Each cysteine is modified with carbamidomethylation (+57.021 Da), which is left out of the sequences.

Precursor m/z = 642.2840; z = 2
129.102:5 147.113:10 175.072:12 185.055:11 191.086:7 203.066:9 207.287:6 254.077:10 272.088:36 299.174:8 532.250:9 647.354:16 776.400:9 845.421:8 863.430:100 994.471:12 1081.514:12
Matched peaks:
* 129.102 = y1-H2O
* 147.113 = y1
* 175.072 = a2
* 185.055 = b2-H2O
* 203.066 = b2
* 272.088 = b3-H2O
* 532.250 = y9-H2O 2+
* 647.354 = y5
* 776.400 = y6
* 845.421 = y7-H2O
* 863.430 = y7
* 994.471 = y8
Candidate peptides: {"DSSMSEMQQLK": 0.99}
Modifications: none
Elemental formula: C50H86N14O21S2
Calculated monoisotopic mass: 1282.5533 Da
Share of listed intensity explained: 85%
Source protein: Intersectin-1-like isoform X1 (LOC113491637, A0A7E5V896)
Residues: 617-627

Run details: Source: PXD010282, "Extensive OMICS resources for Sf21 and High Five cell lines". Organisms in this study: Spodoptera frugiperda and Trichoplusia ni. The sample: strain: High Five; material: cells; extract: tryptic peptides, high pH reversed-phase prefractionated; method: MaxQuant Andromeda peak list, HCD FTMS. The digest was prepared with trypsin. Processing: isotope clusters collapsed and converted to charge 1; other peaks left as measured.